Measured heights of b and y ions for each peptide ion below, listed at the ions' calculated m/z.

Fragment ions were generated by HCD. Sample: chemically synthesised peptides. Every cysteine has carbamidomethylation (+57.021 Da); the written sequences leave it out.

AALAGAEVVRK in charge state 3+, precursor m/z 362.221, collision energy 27
[
143.081(0.37) b2
147.113(0.03) y1
251.179(0.04) y4++
256.166(0.10) b3
303.214(0.07) y2
315.700(0.09) y5++
351.219(0.20) y6++
379.730(0.63) y7++
384.224(0.02) b5
402.282(0.27) y3
415.248(1.00) y8++
471.790(0.34) y9++
501.351(0.36) y4
507.309(0.10) y10++
630.393(0.41) y5
683.372(0.04) b8
701.430(0.18) y6
758.452(0.81) y7
829.489(0.50) y8
]

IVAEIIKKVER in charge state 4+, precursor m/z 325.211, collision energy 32
[
175.119(0.37) y1
213.160(0.06) b2
266.166(0.01) y4++
284.197(0.02) b3
304.162(0.11) y2
330.214(0.31) y5++
386.756(0.26) y6++
403.230(0.39) y3
443.298(0.28) y7++
507.819(0.25) y8++
531.325(0.99) y4
543.338(0.49) y9++
659.420(1.00) y5
772.504(0.56) y6
885.588(0.13) y7
]

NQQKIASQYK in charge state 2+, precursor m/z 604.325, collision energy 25
[
147.113(0.12) y1
243.109(0.24) b2
310.176(0.14) y2
371.167(0.13) b3
438.235(0.04) y3
449.741(0.02) b8++
483.274(0.06) y8++
499.262(0.05) b4
525.267(0.15) y4
531.272(0.02) b9++
547.304(0.10) y9++
596.304(1.00) y5
612.346(0.13) b5
683.383(0.08) b6
709.388(0.32) y6
770.416(0.02) b7
837.483(0.22) y7
898.474(0.06) b8
965.541(0.27) y8
1061.537(0.07) b9
]

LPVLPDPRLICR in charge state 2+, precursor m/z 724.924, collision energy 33
[
175.119(0.06) y1
211.144(0.08) b2
310.213(0.24) b3
407.739(1.00) y6++
423.297(0.11) b4
513.779(0.03) y8++
561.318(0.02) y4
570.321(0.03) y9++
619.856(0.01) y10++
635.376(0.22) b6
668.382(0.10) y11++
814.472(0.36) y6
1026.551(0.05) y8
]

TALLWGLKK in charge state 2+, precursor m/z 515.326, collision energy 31
[
147.113(0.11) y1
173.092(0.74) b2
275.208(0.15) y2
286.176(0.57) b3
316.200(0.03) y5++
372.742(0.05) y6++
388.292(0.05) y3
399.260(0.09) b4
429.284(0.37) y7++
442.274(0.04) b8++
445.313(0.32) y4
464.803(0.15) y8++
585.340(0.03) b5
631.393(1.00) y5
642.361(0.04) b6
744.477(0.85) y6
857.561(0.87) y7
928.598(0.11) y8
]

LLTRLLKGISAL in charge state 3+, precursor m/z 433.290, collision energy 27
[
132.102(0.59) y1
203.139(0.11) y2
227.175(0.17) b2
290.171(0.03) y3
299.208(0.01) b5++
419.797(0.02) b7++
448.308(0.07) b8++
484.324(0.09) b4
485.824(0.01) y9++
504.850(0.05) b9++
536.348(1.00) y10++
548.366(0.07) b10++
583.885(0.23) b11++
588.372(0.04) y6
592.890(0.75) y11++
597.408(0.07) b5
710.492(0.27) b6
838.587(0.05) b7
895.609(0.04) b8
1008.693(0.01) b9
]

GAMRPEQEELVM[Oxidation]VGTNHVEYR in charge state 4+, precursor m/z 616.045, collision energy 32
[
129.066(0.22) b2
175.119(0.33) y1
338.182(0.56) y2
352.180(0.07) y5++
385.684(0.24) b7++
409.201(0.13) y6++
416.207(0.27) b4
450.206(0.24) b8++
467.225(0.38) y3
488.236(0.60) y8++
514.727(0.42) b9++
537.770(0.61) y9++
566.293(0.33) y4
571.269(0.28) b10++
607.293(0.08) y15+++
611.288(1.00) y10++
642.303(0.53) b6
660.822(0.54) y11++
703.352(0.26) y5
717.364(0.20) y12++
770.361(0.41) b7
772.366(0.15) b14++
778.372(0.10) y19+++
781.885(0.15) y13++
817.395(0.33) y6
899.404(0.45) b8
918.443(0.23) y7
975.464(0.98) y8
1028.447(0.82) b9
1074.533(0.52) y9
1141.531(0.37) b10
1221.568(0.08) y10
]

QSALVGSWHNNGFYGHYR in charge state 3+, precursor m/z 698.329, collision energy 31
[
175.119(0.17) y1
216.098(0.19) b2
266.635(0.01) y4++
287.135(0.20) b3
338.182(0.11) y2
348.167(0.03) y5++
400.219(0.07) b4
450.212(0.02) y7++
475.241(0.09) y3
499.287(0.01) b5
532.263(0.27) y4
564.255(0.04) y9++
632.784(0.42) y10++
695.326(0.28) y5
725.824(0.11) y11++
769.340(0.13) y12++
797.850(1.00) y13++
842.394(0.08) y6
847.385(0.59) y14++
878.403(0.01) b16++
899.416(0.23) y7
903.927(0.18) y15++
939.445(0.20) y16++
982.961(0.09) y17++
1013.459(0.23) y8
1127.502(0.39) y9
1264.561(0.13) y10
1450.640(0.01) y11
1594.693(0.01) y13
]

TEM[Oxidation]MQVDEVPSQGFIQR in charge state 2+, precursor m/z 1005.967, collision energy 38
[
175.119(0.15) y1
231.098(0.12) b2
303.178(0.09) y2
378.133(0.25) b3
416.262(0.03) y3
509.173(0.03) b4
620.352(0.09) y5
637.232(0.02) b5
835.442(0.02) y7
932.495(1.00) y8
1031.563(0.19) y9
1160.606(0.15) y10
1275.633(0.22) y11
1374.701(0.15) y12
]

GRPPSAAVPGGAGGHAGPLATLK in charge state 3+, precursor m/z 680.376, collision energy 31
[
147.113(0.38) y1
214.130(0.19) b2
260.197(0.19) y2
283.656(0.02) b6++
319.174(0.19) b7++
361.245(0.17) y3
368.709(0.10) b8++
432.282(0.06) y4
454.272(0.12) y9++
474.257(0.04) b11++
482.782(0.06) y10++
509.775(0.02) b12++
511.293(0.12) y11++
538.286(0.04) b13++
546.812(0.06) y12++
566.305(0.15) b6
575.322(0.10) y13++
603.833(0.04) y14++
635.326(0.29) b15++
637.342(0.62) b7
642.419(0.08) y6
652.359(0.77) y15++
670.845(0.21) b16++
701.894(0.02) y16++
736.410(1.00) b8
737.412(0.40) y17++
770.477(0.33) y8
804.424(0.17) b19++
839.942(0.25) b20++
890.484(0.23) b10
907.536(0.08) y9
913.500(0.10) y21++
947.008(0.04) b22++
947.506(0.12) b11
964.557(0.02) y10
1018.543(0.08) b12
1021.579(0.08) y11
1075.564(0.06) b13
1132.586(0.23) b14
1206.659(0.08) y14
1303.712(0.23) y15
]

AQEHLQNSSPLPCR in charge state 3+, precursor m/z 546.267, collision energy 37
[
175.119(0.11) y1
200.103(0.07) b2
216.605(0.04) y3++
321.673(0.05) y5++
329.146(0.01) b3
335.150(0.03) y2
354.177(0.02) b6++
411.199(0.02) b7++
432.202(0.74) y3
454.715(0.02) b8++
466.204(0.11) b4
545.286(0.12) y4
579.289(0.11) b5
642.339(1.00) y5
707.347(0.12) b6
729.371(0.11) y6
816.403(0.03) y7
821.390(0.06) b7
908.422(0.02) b8
930.446(0.01) y8
995.454(0.01) b9
]

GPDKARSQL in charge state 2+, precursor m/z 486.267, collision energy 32
[
132.102(0.08) y1
155.081(0.36) b2
270.108(0.38) b3
347.193(0.05) y3
351.716(0.10) y6++
356.690(0.05) b7++
398.203(0.10) b4
409.230(0.08) y7++
420.720(0.23) b8++
457.756(0.49) y8++
469.241(0.13) b5
503.294(0.18) y4
574.331(1.00) y5
625.342(0.05) b6
702.426(0.69) y6
712.374(0.05) b7
817.453(1.00) y7
840.432(0.08) b8
]